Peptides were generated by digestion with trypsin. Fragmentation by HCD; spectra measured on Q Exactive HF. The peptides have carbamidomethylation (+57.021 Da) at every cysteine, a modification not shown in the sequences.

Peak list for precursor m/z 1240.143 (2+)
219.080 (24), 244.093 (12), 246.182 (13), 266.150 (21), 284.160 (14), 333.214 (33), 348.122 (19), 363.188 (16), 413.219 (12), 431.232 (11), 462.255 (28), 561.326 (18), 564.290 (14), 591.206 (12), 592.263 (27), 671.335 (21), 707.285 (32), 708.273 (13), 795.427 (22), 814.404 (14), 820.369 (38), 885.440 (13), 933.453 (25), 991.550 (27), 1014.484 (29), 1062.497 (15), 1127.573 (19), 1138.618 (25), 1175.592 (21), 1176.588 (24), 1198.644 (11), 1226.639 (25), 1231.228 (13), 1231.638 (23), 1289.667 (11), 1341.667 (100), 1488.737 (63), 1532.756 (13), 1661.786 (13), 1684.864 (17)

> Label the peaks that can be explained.
y2 +VK at 246.182, y3 +S at 333.214, y4 +E at 462.255, y5 +V at 561.326, y7 +SF at 795.427, y9 +PV at 991.550, y10 +F at 1138.618, b7 at 814.404, b8 +A at 885.440, b9 +E at 1014.484, b10 +L at 1127.573, b11 +V at 1226.639, b12 +D at 1341.667, b12++ at 671.335, b13 +F at 1488.737, b15 +PV at 1684.864, a11 at 1198.644, prec-NH3++ at 1231.638, internal-PVS-H2O at 266.150, internal-PVS at 284.160, internal-FPVS at 431.232

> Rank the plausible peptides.
EAREQTVAELVDFPVSFVESVK
Confidence: very high, 98%
Competing matches: none close

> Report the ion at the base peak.
Ion: b12. m/z: 1341.667. Corresponds to the first 12 residues (EAREQTVAELVD), charge 1+.

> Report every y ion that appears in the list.
y2, y3, y4, y5, y7, y9 and y10.

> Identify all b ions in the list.
b7, b8, b9, b10, b11, b12, b13 and b15.

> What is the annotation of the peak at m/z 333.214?
Assignment for m/z 333.214: y3, i.e. the last 3 residues (SVK), charge 1+.